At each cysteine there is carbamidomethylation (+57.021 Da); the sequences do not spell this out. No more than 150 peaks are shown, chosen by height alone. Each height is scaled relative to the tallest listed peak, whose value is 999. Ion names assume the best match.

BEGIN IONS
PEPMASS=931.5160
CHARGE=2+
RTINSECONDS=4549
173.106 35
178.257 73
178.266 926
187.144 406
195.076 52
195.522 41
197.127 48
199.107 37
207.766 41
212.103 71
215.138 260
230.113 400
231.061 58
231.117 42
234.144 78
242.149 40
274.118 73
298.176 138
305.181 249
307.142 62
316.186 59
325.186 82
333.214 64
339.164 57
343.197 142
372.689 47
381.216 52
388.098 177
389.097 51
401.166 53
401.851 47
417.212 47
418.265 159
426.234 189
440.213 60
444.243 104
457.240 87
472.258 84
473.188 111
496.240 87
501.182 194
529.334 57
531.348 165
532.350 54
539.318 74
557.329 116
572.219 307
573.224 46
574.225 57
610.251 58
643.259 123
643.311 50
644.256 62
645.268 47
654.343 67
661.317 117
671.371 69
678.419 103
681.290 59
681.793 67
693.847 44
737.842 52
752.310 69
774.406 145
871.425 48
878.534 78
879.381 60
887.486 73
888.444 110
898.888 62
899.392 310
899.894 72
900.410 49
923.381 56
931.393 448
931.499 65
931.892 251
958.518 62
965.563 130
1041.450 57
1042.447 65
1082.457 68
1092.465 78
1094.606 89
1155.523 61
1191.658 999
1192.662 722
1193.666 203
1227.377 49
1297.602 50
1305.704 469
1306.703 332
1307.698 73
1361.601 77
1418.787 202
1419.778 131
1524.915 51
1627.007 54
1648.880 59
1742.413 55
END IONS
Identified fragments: {"234.144": "y2", "305.181": "y3", "418.265": "y4", "531.348": "y5", "678.419": "y6", "878.534": "y8", "965.563": "y9", "1094.606": "y10", "1191.658": "y11", "1305.704": "y12", "1418.787": "y13", "215.138": "b2", "316.186": "b3", "444.243": "b4", "557.329": "b5", "671.371": "b6", "197.127": "b2-H2O", "298.176": "b3-H2O", "426.234": "b4-H2O", "539.318": "b5-H2O", "654.343": "b6-NH3", "187.144": "a2", "529.334": "a5", "212.103": "internal NP", "230.113": "internal TQ", "242.149": "internal QL", "325.186": "internal LNP", "343.197": "internal LTQ", "401.166": "internal PESS", "457.240": "internal TQLN", "661.317": "internal PESSLF", "231.117": "internal TQ M+1", "532.350": "y5 M+1", "1192.662": "y11 M+1", "1193.666": "y11 M+2", "1306.703": "y12 M+1", "1307.698": "y12 M+2", "1419.778": "y13 M+1"}
Suggested sequence: TLTQLNPESSLFIIASK 99%
Mods: none; Elemental formula: C84H140N20O27; Mass error: -1.2 ppm; Intensity explained: 53%; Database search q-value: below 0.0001; From protein: Glucose-6-phosphate isomerase (GPI, A0A2I3NEH6); Protein positions: 234-250

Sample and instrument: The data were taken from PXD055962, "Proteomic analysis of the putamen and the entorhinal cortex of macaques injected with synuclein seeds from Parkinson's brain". Proteins were subjected to digestion with trypsin. These are HCD spectra acquired on Orbitrap Fusion Lumos.